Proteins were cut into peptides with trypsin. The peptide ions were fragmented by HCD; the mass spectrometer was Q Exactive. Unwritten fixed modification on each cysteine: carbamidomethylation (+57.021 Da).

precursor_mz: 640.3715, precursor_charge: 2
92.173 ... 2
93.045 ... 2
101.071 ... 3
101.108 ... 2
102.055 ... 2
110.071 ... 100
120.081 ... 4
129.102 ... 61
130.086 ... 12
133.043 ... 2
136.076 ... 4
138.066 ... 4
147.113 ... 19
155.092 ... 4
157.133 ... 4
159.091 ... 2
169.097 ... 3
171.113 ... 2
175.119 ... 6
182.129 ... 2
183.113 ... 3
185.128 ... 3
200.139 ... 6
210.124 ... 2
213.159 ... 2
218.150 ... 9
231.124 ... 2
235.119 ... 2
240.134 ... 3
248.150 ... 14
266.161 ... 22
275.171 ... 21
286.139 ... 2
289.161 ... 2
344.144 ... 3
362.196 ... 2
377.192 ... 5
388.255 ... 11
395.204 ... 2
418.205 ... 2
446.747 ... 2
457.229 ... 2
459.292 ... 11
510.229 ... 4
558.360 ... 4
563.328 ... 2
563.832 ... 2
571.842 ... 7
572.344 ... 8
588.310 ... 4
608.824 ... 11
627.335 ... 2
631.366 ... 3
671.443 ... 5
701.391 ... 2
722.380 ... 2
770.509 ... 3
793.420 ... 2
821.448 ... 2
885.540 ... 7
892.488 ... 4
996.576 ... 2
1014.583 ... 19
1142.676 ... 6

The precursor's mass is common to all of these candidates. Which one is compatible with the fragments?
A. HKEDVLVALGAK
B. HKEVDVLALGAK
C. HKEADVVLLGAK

Answer: A
b and y ions matched: 19 for A, 15 for B and 12 for C.

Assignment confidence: very strong
Peak labels:
101.11,immonium K
102.06,immonium E
110.07,immonium H
129.10,y1-H2O
130.09,y1-NH3
147.11,y1
157.13,int. AL-CO
171.11,int. VA
185.13,int. AL
200.14,y2-H2O
213.16,int. VL
218.15,y2
248.15,b2-H2O
266.16,b2
275.17,y3
344.14,int. EDV
377.19,b3-H2O
388.26,y4
395.20,b3
446.75,b8++
457.23,int. EDVL
459.29,y5
510.23,b4
558.36,y6
563.33,y11-NH3++
563.83,y11-NH3++ isotope
571.84,y11++
572.34,y11++ isotope
631.37,precursor-H2O++
671.44,y7
722.38,b6
770.51,y8
821.45,b7
885.54,y9
892.49,b8
996.58,y10-H2O
1014.58,y10
1142.68,y11